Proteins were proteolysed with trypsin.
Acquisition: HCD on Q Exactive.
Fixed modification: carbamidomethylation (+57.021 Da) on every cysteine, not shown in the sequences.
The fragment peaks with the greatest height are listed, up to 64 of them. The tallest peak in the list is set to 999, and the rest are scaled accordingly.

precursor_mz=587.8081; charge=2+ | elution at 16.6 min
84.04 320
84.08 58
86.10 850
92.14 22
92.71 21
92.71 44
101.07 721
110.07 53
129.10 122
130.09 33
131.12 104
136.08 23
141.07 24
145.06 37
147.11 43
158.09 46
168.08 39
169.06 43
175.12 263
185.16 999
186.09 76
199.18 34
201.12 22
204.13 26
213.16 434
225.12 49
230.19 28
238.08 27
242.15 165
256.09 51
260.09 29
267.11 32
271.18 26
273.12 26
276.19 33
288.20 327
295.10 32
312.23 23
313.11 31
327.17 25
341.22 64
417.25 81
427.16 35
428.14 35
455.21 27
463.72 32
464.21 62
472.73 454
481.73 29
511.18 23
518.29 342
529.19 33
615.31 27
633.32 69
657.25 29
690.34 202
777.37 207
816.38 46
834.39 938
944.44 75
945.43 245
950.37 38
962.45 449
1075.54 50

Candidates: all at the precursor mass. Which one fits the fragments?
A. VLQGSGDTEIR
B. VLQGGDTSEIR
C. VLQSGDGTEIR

VLQGSGDTEIR, listed as A.

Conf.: near certain
Peaks accounted for:
- 84.04: imm(E-H2O)
- 86.10: imm(L/I)
- 101.07: imm(Q)
- 145.06: internal GS
- 158.09: y1-NH3+
- 175.12: y1+
- 185.16: a2+
- 186.09: internal QG
- 213.16: b2+
- 242.15: internal LQ
- 260.09: internal SGD
- 271.18: y2-NH3+
- 273.12: internal QGS
- 288.20: y2+
- 341.22: b3+
- 417.25: y3+
- 472.73: y9-H2O++
- 481.73: y9++
- 518.29: y4+
- 615.31: y5-H2O+
- 633.32: y5+
- 690.34: y6+
- 777.37: y7+
- 816.38: y8-H2O+
- 834.39: y8+
- 944.44: y9-H2O+
- 945.43: y9-NH3+
- 962.45: y9+
- 1075.54: y10+